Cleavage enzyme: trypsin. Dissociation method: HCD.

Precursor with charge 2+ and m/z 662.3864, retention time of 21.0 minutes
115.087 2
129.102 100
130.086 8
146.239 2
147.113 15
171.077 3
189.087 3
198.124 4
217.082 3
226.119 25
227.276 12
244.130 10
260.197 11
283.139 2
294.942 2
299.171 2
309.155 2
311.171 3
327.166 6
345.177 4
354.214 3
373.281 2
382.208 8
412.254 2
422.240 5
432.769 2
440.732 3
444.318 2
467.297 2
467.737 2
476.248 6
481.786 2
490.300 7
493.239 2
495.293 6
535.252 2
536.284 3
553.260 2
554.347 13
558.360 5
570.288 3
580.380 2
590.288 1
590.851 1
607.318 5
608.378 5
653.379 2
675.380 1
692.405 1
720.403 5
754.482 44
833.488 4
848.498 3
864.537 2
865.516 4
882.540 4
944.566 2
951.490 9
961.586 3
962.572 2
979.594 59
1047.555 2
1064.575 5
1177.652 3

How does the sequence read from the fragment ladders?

The 2+ precursor ion, m/z 662.3864, has neutral mass 1322.758 Da.

y series, read from the C-terminus, starting from water plus a proton (19.018):
y1 147.113: +128.095 = K
y2 260.197: +113.084 = L/I
y3 373.281: +113.084 = L/I
y4 444.318: +71.037 = A
y5 558.360: +114.042 = N
y7 754.482: +196.122 = a mass that would fit P + V
y8 882.540: +128.058 = Q
y9 979.594: +97.054 = P
From the end of the y ladder to the whole peptide (MH+): 344.17 = an unassigned stretch

From a start of one proton (1.007), the b ions read from the N-terminal end:
b2 217.082: +216.075 = a mass that would fit C + L/I, or D + T, or E + S
b3 345.177: +128.095 = K
b5 570.288: +225.111 = a mass that would fit P + Q
b(n) 951.490: +381.202 = an unassigned stretch
b(n) 1064.575: +113.085 = L/I
b(n) 1177.652: +113.077 = L/I
MH+ less water exceeds the last b ion by 128.10, corresponding to K

From these steps alone: (216.075 Da)KPQ(196.122 Da)NALLK. L is written for L/I.

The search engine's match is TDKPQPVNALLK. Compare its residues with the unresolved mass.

Gap 216.075 -> TD (216.075)
Gap 196.122 -> PV (196.121)
Total: 1322.756 Da calculated, 1322.758 Da from the precursor.

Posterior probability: 0.99
Peaks accounted for: {"y1": 147.113, "y2": 260.197, "y3": 373.281, "y4": 444.318, "y5": 558.360, "y7": 754.482, "y8": 882.540, "y9": 979.594, "y9²⁺": 490.300, "y10²⁺": 554.347, "b2": 217.082, "b3": 345.177, "b5": 570.288, "b8²⁺": 440.732, "b9": 951.490, "b9²⁺": 476.248, "b10": 1064.575, "b11": 1177.652, "y1-H2O": 129.102, "y1-NH3": 130.086, "y8-NH3": 865.516, "y9-NH3": 962.572, "y9-NH3²⁺": 481.786, "b3-H2O": 327.166, "b5-NH3": 553.260, "b9-NH3²⁺": 467.737, "b10-NH3": 1047.555, "a2": 189.087, "prec-H2O²⁺": 653.379, "internal PQ-CO": 198.124, "internal PQ": 226.119, "internal DK": 244.130, "internal NAL": 299.171, "internal PVN": 311.171, "internal KPQ": 354.214, "internal PVNA": 382.208, "internal NALL": 412.254, "internal PQPV": 422.240, "internal PVNAL": 495.293, "internal PQPVN": 536.284, "internal PQPVNA": 607.318, "internal PVNALL": 608.378}